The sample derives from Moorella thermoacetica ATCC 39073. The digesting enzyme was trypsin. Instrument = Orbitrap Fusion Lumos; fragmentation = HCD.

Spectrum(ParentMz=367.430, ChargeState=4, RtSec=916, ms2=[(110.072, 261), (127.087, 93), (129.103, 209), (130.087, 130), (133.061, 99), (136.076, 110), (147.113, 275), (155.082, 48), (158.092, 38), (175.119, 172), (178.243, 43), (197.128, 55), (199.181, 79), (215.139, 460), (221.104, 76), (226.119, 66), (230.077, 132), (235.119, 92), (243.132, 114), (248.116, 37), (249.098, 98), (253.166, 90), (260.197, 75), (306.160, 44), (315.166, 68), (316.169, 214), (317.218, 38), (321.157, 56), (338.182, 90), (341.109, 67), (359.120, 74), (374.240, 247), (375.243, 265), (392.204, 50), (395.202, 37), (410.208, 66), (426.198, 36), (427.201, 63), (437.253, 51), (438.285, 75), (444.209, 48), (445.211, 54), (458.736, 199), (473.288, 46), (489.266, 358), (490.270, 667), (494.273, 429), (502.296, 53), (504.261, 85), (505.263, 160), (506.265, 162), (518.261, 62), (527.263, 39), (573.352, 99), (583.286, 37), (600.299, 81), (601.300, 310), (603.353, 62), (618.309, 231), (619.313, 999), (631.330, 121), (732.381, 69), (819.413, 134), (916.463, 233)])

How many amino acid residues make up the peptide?
A total of 13 residues.

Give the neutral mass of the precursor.
The m/z less the proton mass (1.00728), all multiplied by 4, is 1465.691 Da.

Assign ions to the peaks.
175.12 (y1), 338.18 (y2), 437.25 (y3), 494.27 (y4), 631.33 (y5), 316.17 (y5++), 732.38 (y6), 819.41 (y7), 410.21 (y7++), 916.46 (y8), 458.74 (y8++), 306.16 (y8+++), 527.26 (y9++), 158.09 (y1-NH3), 321.16 (y2-NH3), 518.26 (y9-H2O++), 395.20 (internal THGV), 110.07 (imm. H), 136.08 (imm. Y)

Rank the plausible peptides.
MGPQHPSTHGVYR
Assignment confidence: almost certain
Alternative assignments: n/a

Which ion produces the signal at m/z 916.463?
m/z 916.463 is labelled y8, which refers to the last 8 residues (PSTHGVYR), charge 1+.

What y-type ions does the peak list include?
y1, y2, y3, y4, y5, y6, y7, y8 and y9.

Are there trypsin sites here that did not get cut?
No site was missed.